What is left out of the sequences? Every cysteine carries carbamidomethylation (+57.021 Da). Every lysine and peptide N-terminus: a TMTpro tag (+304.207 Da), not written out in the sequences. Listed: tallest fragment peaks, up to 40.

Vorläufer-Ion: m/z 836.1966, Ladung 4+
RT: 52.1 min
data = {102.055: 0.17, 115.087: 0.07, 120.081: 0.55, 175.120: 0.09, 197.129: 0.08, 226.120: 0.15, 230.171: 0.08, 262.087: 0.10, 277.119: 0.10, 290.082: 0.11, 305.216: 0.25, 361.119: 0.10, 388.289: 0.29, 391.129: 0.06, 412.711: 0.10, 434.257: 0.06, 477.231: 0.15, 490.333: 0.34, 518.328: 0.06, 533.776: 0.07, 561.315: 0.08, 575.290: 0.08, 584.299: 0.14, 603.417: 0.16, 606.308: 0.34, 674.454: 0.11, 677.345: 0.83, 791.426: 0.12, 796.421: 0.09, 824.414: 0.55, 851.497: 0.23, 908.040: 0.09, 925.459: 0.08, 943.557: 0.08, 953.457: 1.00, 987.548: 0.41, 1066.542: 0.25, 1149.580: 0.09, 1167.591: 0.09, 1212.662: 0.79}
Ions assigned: 175.12 (y1) | 561.32 (y4) | 791.43 (y6) | 987.55 (y8) | 1212.66 (y10) | 851.50 (y12++) | 908.04 (y13++) | 943.56 (y14++) | 434.26 (b1) | 606.31 (b3) | 677.35 (b4) | 824.41 (b5) | 953.46 (b6) | 1066.54 (b7) | 1167.59 (b8) | 1149.58 (b8-H2O) | 796.42 (a5) | 925.46 (a6) | 197.13 (internal PV) | 226.12 (internal PQ) | 262.09 (internal TC) | 277.12 (internal FE) | 290.08 (internal CE) | 361.12 (internal CEA) | 391.13 (internal TCE) | 490.33 (internal GK) | 603.42 (internal IGK) | 674.45 (internal AIGK) | 102.06 (Imm-E) | 120.08 (Imm-F) | 305.22 (cleaved tag)
Top hit: EGDAFELTCEAIGKPQPVMVTWVR
Certainty: 99%
PTMs: only the fixed ones
Chemical formula: C137[13C]14H239N33[15N]4O43S2
Precursor error: +3.8 ppm
Bonds covered: 15 of 23
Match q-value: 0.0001
Protein match: Cell adhesion molecule 1 (Cadm1, Q8R5M8)
Protein positions: 262-285
Taxon: Mus musculus
Observed mass: 3340.757 Da

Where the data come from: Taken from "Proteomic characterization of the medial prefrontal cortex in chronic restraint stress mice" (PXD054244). Organism(s): Mus musculus. Recorded for this sample: material: medial prefrontal cortex. Proteolysis: trypsin. Source instrument: Orbitrap Fusion Lumos.